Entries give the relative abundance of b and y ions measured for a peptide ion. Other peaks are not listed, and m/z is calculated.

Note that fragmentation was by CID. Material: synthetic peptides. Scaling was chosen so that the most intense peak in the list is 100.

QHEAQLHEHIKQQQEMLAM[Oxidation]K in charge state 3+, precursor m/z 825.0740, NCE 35
    804.406 (100) = b13++
    1104.549 (70) = y18++
    1040.027 (53) = y17++
    1122.528 (38) = y9
    625.815 (34) = y10++
    883.937 (34) = y14++
    750.887 (32) = y12++
    940.479 (29) = y15++
    1004.509 (23) = y16++
    682.357 (19) = y11++
    1250.623 (15) = y10
    994.470 (14) = y8
    738.352 (13) = y6
    365.185 (13) = y3
    478.269 (12) = y4
    866.411 (12) = y7
    973.449 (11) = b8
    1164.055 (11) = b19++
    609.310 (10) = y5
    294.148 (8) = y2
    1055.018 (7) = b17++
    676.347 (6) = b11++
    1090.537 (5) = b18++
    612.299 (5) = b10++
    740.376 (4) = b12++
    1110.508 (4) = b9
    395.167 (4) = b3
    369.680 (3) = y6++
    707.347 (2) = b6
    422.707 (2) = b7++
    433.709 (2) = y7++
    1363.707 (2) = y11
    844.406 (2) = b7
    1223.592 (2) = b10
    266.125 (1) = b2
    354.177 (1) = b6++
    297.635 (1) = b5++
    998.476 (1) = b16++
    1629.809 (1) = y13
    1500.766 (1) = y12
    305.159 (1) = y5++
    868.435 (1) = b14++

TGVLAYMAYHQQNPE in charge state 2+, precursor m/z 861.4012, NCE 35
    1477.689 (100) = b13
    739.348 (37) = b13++
    1363.646 (31) = b12
    752.332 (15) = y6
    915.396 (13) = y7
    986.433 (13) = y8
    245.113 (10) = y2
    359.156 (10) = y3
    970.470 (9) = b9
    1117.473 (9) = y9
    1107.529 (9) = b10
    787.875 (8) = b14++
    807.407 (8) = b8
    1280.536 (7) = y10
    1235.588 (6) = b11
    782.367 (6) = y13++
    736.370 (6) = b7
    682.327 (5) = b12++
    605.329 (4) = b6
    1351.574 (3) = y11
    442.266 (3) = b5
    615.273 (3) = y5
    732.832 (2) = y12++
    487.215 (2) = y4
    371.229 (1) = b4
    676.290 (1) = y11++
    618.298 (1) = b11++
    559.240 (1) = y9++
    1464.658 (1) = y12
    258.145 (1) = b3
    458.201 (1) = y7++
    1574.742 (1) = b14
    554.268 (1) = b10++

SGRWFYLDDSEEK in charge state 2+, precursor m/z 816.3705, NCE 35
    1025.484 (100) = b8
    1140.511 (100) = b9
    607.257 (64) = y5
    1356.585 (57) = b11
    492.230 (57) = y4
    1485.628 (41) = b12
    910.457 (39) = b7
    797.373 (26) = b6
    722.284 (23) = y6
    998.431 (22) = y8
    634.310 (19) = b5
    835.368 (16) = y7
    276.155 (14) = y2
    1145.500 (10) = y9
    1227.543 (10) = b10
    1331.579 (9) = y10
    301.162 (9) = b3
    487.241 (7) = b4
    744.344 (5) = y11++
    614.275 (4) = b10++
    743.318 (3) = b12++
    405.198 (3) = y3
    570.759 (2) = b9++
    678.796 (2) = b11++
    573.253 (2) = y9++
    513.246 (2) = b8++
    455.732 (1) = b7++
    666.293 (1) = y10++
    399.190 (1) = b6++
    418.188 (1) = y7++
    1487.680 (1) = y11
    361.646 (1) = y6++
    499.719 (1) = y8++
    1544.702 (1) = y12

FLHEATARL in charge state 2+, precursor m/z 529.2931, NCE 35
    399.217 (100) = y7++
    660.367 (27) = y6
    463.746 (15) = b8++
    398.219 (13) = b3
    797.426 (11) = y7
    460.288 (7) = y4
    455.759 (6) = y8++
    531.325 (4) = y5
    598.298 (4) = b5
    359.240 (2) = y3
    261.160 (1) = b2
    699.346 (1) = b6
    288.203 (1) = y2
    770.383 (1) = b7
    910.510 (1) = y8
    266.166 (1) = y5++
    926.484 (1) = b8
    350.177 (1) = b6++

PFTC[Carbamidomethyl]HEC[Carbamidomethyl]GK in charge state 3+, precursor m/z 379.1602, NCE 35
    519.710 (100) = y8++
    446.176 (36) = y7++
    364.165 (20) = y3
    495.184 (9) = b8++
    493.208 (7) = y4
    322.136 (6) = b5++
    315.637 (6) = y5++
    245.128 (6) = b2
    395.652 (4) = y6++
    630.266 (3) = y5
    386.658 (3) = b6++
    147.113 (3) = y1
    466.673 (3) = b7++
    506.207 (2) = b4
    346.176 (2) = b3
    790.297 (1) = y6
    204.134 (1) = y2
    643.266 (1) = b5
    247.107 (1) = y4++
    772.308 (1) = b6
    891.345 (1) = y7

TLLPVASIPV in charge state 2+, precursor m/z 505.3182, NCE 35
    795.497 (100) = y8
    215.139 (83) = y2
    682.413 (37) = y7
    328.223 (21) = y3
    595.381 (20) = b6
    415.255 (19) = y4
    486.292 (12) = y5
    524.344 (11) = b5
    425.276 (5) = b4
    892.550 (1) = b9
    585.361 (1) = y6